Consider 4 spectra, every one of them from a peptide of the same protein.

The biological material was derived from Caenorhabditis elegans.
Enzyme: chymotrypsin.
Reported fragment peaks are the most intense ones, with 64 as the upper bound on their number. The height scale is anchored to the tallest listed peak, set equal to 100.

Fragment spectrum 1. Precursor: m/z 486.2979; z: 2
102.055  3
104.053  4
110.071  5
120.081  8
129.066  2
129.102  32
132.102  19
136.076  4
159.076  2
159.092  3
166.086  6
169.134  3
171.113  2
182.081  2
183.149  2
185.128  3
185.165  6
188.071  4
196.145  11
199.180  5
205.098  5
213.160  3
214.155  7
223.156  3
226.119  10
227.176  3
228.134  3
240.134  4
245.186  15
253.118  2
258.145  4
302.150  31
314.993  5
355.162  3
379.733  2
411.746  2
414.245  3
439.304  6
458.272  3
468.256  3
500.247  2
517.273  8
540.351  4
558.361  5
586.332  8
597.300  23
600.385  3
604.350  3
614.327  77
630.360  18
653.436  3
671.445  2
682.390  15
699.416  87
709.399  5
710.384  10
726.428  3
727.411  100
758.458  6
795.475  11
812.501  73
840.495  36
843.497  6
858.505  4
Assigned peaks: 102.055 -> immonium E, 132.102 -> y1, 227.176 -> y2-H2O, 240.134 -> b2-H2O, 245.186 -> y2, 258.145 -> b2, 411.746 -> b7-H2O++, 414.245 -> b3, 468.256 -> b4-NH3, 586.332 -> a5, 597.300 -> b5-NH3, 614.327 -> b5, 699.416 -> a6, 709.399 -> b6-H2O, 710.384 -> b6-NH3, 727.411 -> b6, 812.501 -> a7, 840.495 -> b7, 843.497 -> y7
Proposed peptides:
- KERAEILL - almost certain

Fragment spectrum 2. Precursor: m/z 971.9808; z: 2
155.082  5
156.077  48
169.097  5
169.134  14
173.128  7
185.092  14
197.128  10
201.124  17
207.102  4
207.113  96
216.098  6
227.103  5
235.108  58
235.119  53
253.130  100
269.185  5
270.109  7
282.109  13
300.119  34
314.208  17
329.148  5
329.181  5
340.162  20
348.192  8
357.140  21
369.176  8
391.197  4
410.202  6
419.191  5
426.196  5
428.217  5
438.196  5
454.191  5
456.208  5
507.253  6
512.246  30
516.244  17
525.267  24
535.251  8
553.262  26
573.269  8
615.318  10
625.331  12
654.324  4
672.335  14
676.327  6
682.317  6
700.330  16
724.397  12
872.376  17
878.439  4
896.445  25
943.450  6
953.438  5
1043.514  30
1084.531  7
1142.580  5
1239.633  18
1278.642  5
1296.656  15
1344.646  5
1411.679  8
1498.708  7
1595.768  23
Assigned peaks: 155.082 -> internal GP, 156.077 -> y1, 169.134 -> internal PV-CO, 185.092 -> internal PS, 197.128 -> internal PV, 207.113 -> a2, 235.108 -> b2, 235.119 -> y2-H2O, 253.130 -> y2, 270.109 -> internal DGP, 282.109 -> internal PSD-H2O, 300.119 -> internal PSD, 314.208 -> internal VIT, 340.162 -> y3, 348.192 -> b3, 357.140 -> internal PSDG, 369.176 -> internal DGPV, 419.191 -> internal VFGD, 454.191 -> internal PSDGP, 512.246 -> y5, 516.244 -> internal PVFGD, 553.262 -> internal PSDGPV, 625.331 -> y6, 724.397 -> y7, 878.439 -> y9-H2O, 896.445 -> y9, 1043.514 -> y10, 1142.580 -> y11, 1239.633 -> y12, 1278.642 -> y13-H2O, 1296.656 -> y13, 1411.679 -> y14, 1498.708 -> y15, 1595.768 -> y16
Proposed peptides:
- SFLPSDGPVFGDVITASPH - almost certain

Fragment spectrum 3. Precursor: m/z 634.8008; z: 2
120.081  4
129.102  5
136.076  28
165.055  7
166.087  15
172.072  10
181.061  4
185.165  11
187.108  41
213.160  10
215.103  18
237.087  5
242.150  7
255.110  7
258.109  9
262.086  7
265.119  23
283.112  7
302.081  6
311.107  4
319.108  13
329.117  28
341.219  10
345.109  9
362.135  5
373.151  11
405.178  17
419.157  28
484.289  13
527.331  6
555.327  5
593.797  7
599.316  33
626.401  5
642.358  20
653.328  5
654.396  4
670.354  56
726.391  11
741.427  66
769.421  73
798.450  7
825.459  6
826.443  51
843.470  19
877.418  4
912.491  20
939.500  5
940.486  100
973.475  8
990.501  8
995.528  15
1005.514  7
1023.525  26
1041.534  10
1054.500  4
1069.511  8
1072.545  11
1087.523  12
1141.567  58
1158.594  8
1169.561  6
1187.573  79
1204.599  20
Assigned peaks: 136.076 -> immonium Y, 172.072 -> internal GN, 185.165 -> internal VL-CO, 187.108 -> a2, 213.160 -> internal VL, 215.103 -> b2, 262.086 -> internal NM(+15.99), 265.119 -> y2-CH4SO, 311.107 -> y2-H2O, 319.108 -> internal GNM(+15.99), 329.117 -> y2, 484.289 -> b4, 599.316 -> b5, 642.358 -> a6, 653.328 -> b6-NH3, 670.354 -> b6, 741.427 -> a7, 769.421 -> b7, 798.450 -> a8, 826.443 -> b8, 877.418 -> y8-CH4SO, 912.491 -> a9, 940.486 -> b9, 990.501 -> y9-CH4SO, 1023.525 -> b10-CH4SO, 1054.500 -> y9, 1069.511 -> b10-H2O, 1087.523 -> b10
Proposed peptides:
- DVLRDAVGNM(+15.99)Y - almost certain

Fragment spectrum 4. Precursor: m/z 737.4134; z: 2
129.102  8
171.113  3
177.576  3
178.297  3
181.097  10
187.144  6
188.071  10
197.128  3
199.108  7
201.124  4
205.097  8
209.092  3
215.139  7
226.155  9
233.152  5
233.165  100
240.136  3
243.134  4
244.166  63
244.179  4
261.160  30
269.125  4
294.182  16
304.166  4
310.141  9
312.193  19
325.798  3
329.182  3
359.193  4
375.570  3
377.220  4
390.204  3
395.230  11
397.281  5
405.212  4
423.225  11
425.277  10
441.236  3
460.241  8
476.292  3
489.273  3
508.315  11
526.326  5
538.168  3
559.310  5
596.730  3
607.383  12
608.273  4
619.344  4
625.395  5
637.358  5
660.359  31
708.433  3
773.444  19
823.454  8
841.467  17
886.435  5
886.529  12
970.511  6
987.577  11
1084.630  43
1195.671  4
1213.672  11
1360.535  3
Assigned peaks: 129.102 -> y1-H2O, 171.113 -> internal PT-CO, 181.097 -> internal PT-H2O, 187.144 -> internal TL-CO, 197.128 -> internal TL-H2O, 199.108 -> internal PT, 201.124 -> internal TV, 215.139 -> internal TL, 226.155 -> y2-H2O, 233.165 -> a2, 243.134 -> internal IE, 244.166 -> y2, 261.160 -> b2, 294.182 -> internal PTL-H2O, 312.193 -> internal PTL, 359.193 -> y3, 390.204 -> b3, 425.277 -> internal PTLI, 441.236 -> internal IEPT, 460.241 -> y4, 526.326 -> internal PTLIT, 559.310 -> y5, 625.395 -> internal PTLITV, 660.359 -> y6, 773.444 -> y7, 886.529 -> y8, 987.577 -> y9, 1084.630 -> y10, 1195.671 -> y11-H2O, 1213.672 -> y11
Proposed peptides:
- FIEPTLITVTDPK - almost certain

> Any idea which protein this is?
Multifunctional fusion protein (alh-6, G5EC31).

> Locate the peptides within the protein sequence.
KERAEILL (122-129), SFLPSDGPVFGDVITASPH (260-278), FIEPTLITVTDPK (428-440), DVLRDAVGNMY (495-505).

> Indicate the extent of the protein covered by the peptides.
covered=51; length=563 residues; coverage=9%